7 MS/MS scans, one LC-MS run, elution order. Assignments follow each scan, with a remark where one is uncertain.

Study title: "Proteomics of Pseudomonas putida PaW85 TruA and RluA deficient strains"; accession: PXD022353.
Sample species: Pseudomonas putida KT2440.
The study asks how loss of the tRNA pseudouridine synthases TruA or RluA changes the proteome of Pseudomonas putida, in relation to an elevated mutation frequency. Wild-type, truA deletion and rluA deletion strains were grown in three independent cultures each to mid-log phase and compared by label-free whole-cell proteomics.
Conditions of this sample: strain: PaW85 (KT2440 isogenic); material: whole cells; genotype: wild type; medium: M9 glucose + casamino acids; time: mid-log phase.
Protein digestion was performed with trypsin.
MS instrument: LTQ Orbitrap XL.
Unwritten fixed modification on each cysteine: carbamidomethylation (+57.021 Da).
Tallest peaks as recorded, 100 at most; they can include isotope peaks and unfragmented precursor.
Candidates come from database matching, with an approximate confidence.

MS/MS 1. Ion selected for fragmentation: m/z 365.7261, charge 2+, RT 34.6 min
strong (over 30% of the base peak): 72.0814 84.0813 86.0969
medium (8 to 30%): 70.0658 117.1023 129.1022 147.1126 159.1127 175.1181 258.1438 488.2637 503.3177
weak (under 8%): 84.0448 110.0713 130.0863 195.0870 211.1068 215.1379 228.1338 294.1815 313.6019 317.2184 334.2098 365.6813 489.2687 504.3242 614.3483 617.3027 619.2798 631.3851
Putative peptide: VQSVAVK
Confidence: 0.95
Assigned peaks: 72.0814: imm(V); 84.0813: imm(K-NH3); 129.1022: y1-H2O; 503.3177: y5; 147.1126: y1; 258.1438: int. SVA; 614.3483: y6-NH3; 228.1338: b2; 211.1068: b2-NH3; 84.0448: imm(Q-NH3); 130.0863: y1-NH3; 504.3242: y5 iso1; 317.2184: y3

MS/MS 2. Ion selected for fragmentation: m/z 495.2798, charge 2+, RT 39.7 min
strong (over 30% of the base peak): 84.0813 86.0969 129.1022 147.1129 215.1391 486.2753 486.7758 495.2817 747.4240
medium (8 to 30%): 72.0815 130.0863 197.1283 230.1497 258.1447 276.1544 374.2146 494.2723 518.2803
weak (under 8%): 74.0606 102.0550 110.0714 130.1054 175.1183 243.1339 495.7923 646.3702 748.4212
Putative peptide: EITKLEEK
Confidence: 0.99
Assigned peaks: 129.1022: y1-H2O; 486.2753: parent-H2O²⁺; 215.1391: a2; 86.0969: imm(L/I); 84.0813: imm(K-NH3); 747.4240: y6; 147.1129: y1; 486.7758: parent-H2O²⁺ iso1; 276.1544: y2; 258.1447: y2-H2O; 230.1497: int. TK; 518.2803: y4; 130.0863: y1-NH3; 374.2146: y6²⁺; 130.1054: y1-H2O iso1; 243.1339: b2; 102.0550: a1; 74.0606: imm(T); 748.4212: y6 iso1; 646.3702: y5

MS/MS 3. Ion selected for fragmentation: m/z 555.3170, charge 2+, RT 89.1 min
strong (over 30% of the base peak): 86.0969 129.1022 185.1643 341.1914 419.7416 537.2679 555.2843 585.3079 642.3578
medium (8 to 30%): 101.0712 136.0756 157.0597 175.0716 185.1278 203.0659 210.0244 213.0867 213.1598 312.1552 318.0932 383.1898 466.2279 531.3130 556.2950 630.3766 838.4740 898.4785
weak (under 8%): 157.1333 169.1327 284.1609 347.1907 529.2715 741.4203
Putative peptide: LASPVLEQPR
Confidence: 0.99
Assigned peaks: 86.0969: imm(L/I); 642.3578: y5; 419.7416: y7²⁺; 185.1278: b2; 838.4740: b8; 101.0712: imm(Q); 284.1609: int. SPV; 157.1333: a2; 529.2715: y4; 741.4203: y6
Probable second peptide in the scan: SDDYVAIAEK, 2+, precursor 555.77. Ions: 203.0659: b2; 318.0932: b3; 347.1907: y3; 531.3130: y5; 630.3766: y6

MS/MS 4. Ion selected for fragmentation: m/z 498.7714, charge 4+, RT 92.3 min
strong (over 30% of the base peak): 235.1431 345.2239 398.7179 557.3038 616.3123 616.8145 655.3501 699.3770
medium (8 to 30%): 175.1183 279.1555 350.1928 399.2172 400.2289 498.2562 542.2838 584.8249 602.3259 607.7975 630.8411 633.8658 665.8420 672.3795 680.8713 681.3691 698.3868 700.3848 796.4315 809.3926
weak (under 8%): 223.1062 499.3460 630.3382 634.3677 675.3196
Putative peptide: GRVDQVKGDQLPPALQDR
Confidence: 0.90
Assigned peaks: 699.3770: y6; 398.7179: y7²⁺; 655.3501: b6; 175.1183: y1; 542.2838: b10²⁺; 796.4315: y7; 700.3848: y6 iso1; 681.3691: y6-H2O; 350.1928: y6²⁺; 602.3259: y5; 399.2172: y7²⁺ iso1

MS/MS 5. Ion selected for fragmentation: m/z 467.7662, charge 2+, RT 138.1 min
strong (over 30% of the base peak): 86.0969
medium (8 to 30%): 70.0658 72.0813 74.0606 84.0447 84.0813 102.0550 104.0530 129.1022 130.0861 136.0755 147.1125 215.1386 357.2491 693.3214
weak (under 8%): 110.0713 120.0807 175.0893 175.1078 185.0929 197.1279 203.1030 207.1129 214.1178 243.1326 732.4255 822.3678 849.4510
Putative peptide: TTLFDPIK
Confidence: 0.75
Other candidates: TTIFDPIK, probability 0.10
I/L variants: identical fragment masses.
Assigned peaks for the leading candidate: 86.0969: imm(L/I); 129.1022: y1-H2O; 215.1386: int. TL; 147.1125: y1; 130.0861: y1-NH3; 70.0658: imm(P); 357.2491: y3; 84.0813: imm(K-NH3); 74.0606: a1; 175.1078: a2; 120.0807: imm(F); 732.4255: y6; 203.1030: b2; 185.0929: b2-H2O; 197.1279: int. TL-H2O

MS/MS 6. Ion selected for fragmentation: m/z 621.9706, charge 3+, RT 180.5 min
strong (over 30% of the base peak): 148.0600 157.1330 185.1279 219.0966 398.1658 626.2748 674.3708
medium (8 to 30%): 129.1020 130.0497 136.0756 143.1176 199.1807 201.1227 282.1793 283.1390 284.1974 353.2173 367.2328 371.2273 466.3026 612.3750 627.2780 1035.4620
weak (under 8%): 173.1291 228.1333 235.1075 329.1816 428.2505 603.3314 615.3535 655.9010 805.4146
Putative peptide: AIVSLQPGQDLDFSSSAE
Confidence: 0.90
Assigned peaks: 148.0600: y1; 157.1330: a2; 185.1279: b2; 626.2748: int. PGQDLD; 398.1658: int. PGQD; 219.0966: y2; 130.0497: y1-H2O; 353.2173: b4-H2O; 466.3026: b5-H2O; 283.1390: int. QPG; 371.2273: b4; 201.1227: int. SL; 284.1974: b3; 612.3750: b6; 627.2780: int. PGQDLD iso1; 329.1816: int. SLQ; 235.1075: int. FS; 428.2505: int. VSLQ; 173.1291: int. SL-CO

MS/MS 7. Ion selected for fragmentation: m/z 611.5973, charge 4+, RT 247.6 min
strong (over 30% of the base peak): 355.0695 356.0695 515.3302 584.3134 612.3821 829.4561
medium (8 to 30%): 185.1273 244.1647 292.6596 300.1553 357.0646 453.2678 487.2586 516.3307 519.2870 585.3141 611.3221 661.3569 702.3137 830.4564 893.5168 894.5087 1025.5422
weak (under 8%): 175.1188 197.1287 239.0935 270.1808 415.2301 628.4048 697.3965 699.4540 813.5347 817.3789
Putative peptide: ANRIEDIAAAIAIDLPVLPPSGAR
Confidence: 0.90
Assigned peaks: 584.3134: b5; 292.6596: b5²⁺; 893.5168: y9; 1025.5422: b10; 585.3141: b5 iso1; 300.1553: int. DIA; 487.2586: y5; 697.3965: y7; 175.1188: y1